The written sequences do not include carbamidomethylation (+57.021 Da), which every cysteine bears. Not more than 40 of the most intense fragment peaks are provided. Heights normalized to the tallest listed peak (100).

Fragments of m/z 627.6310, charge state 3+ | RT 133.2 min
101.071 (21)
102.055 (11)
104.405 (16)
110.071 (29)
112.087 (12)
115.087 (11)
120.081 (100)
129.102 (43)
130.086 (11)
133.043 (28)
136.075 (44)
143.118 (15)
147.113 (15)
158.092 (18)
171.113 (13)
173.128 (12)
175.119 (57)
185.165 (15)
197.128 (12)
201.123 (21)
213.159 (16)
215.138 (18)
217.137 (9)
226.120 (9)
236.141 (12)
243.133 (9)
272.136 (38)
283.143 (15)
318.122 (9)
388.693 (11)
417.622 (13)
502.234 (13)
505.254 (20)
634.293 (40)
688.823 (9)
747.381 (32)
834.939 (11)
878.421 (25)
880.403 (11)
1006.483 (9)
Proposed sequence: RRDDNFAQMIEVACR
Conf.: 99%
Alternatives: none
Modified residues: only the fixed ones
Monoisotopic mass: 1879.8781 Da
Mass error: -3.7 ppm
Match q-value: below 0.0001
Source protein: 4-hydroxy-3-methylbut-2-en-1-yl diphosphate synthase (flavodoxin) (ispG, Q7WHN0)
Residues: 144-158
Organism: Bordetella bronchiseptica
Precursor neutral mass: 1879.871 Da
Identified fragments: {"101.07": "Imm-Q", "102.06": "Imm-E", "112.09": "Imm-R-NH3", "120.08": "Imm-F", "133.04": "Imm-C(cam)", "143.12": "internal VA-CO", "158.09": "y1-NH3+", "171.11": "internal VA", "175.12": "y1+", "215.14": "internal IE-CO", "243.13": "internal IE", "272.14": "b4++", "318.12": "y2-NH3+", "502.23": "b8++", "505.25": "y4+", "634.29": "y5+", "688.82": "b11++", "747.38": "y6+", "878.42": "y7+", "1006.48": "y8+"}

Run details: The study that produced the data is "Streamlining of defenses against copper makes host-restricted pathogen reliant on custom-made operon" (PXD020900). The origin of the sample is Bordetella bronchiseptica. Sample details: material: cells; medium: Stainer-Scholte medium. Proteins were digested with trypsin. Note that the instrument was Q Exactive.